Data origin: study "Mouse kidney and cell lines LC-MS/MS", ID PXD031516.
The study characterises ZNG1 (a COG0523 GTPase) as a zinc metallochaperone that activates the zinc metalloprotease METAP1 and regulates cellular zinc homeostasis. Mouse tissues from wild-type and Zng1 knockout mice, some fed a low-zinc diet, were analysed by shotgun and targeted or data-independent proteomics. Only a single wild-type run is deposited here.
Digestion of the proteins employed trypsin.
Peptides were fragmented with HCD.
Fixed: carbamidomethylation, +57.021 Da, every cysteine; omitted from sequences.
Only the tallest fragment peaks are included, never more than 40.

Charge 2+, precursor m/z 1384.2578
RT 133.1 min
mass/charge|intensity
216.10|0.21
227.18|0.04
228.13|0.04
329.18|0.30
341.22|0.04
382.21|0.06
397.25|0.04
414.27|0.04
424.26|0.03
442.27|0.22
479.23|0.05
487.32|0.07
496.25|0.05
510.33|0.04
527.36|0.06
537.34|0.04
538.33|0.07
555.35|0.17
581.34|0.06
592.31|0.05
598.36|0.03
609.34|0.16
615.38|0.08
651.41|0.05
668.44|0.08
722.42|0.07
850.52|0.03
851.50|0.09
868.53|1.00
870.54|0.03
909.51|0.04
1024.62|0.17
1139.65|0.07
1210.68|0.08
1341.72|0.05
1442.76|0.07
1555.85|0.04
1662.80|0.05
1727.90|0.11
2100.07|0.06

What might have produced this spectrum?
TNIILLGDSIGDLTMADGVPGVQNILK - 99%

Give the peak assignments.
{"y8": 868.53, "b3": 329.18, "b4": 442.27, "b2": 216.10, "y10": 1024.62, "b5": 555.35, "internal PGVQNI": 609.34, "y17": 1727.90, "y8-NH3": 851.50, "b6": 668.44, "y12": 1210.68, "y5": 615.38, "y11": 1139.65, "y14": 1442.76, "b5-NH3": 538.33, "y4": 487.32, "a5": 527.36, "y21": 2100.07, "internal PGVQ": 382.21, "internal PGVQN": 496.25, "y13": 1341.72, "b6-NH3": 651.41, "internal NII": 341.22, "y15": 1555.85, "b5-H2O": 537.34, "b9-H2O": 909.51, "internal NI": 228.13, "a4": 414.27, "internal II": 227.18, "b4-H2O": 424.26, "y5-NH3": 598.36}

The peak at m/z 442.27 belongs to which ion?
The ion b4 gives the peak at m/z 442.27; it corresponds to the first 4 residues (TNII), charge 1+.

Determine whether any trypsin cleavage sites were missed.
No site was missed.

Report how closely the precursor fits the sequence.
The theoretical value, m/z 1384.2491, yields a relative error of +6.3 ppm.

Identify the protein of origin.
7-methylguanosine phosphate-specific 5'-nucleotidase (Nt5c3b, Q3UFY7), residues 223 to 249.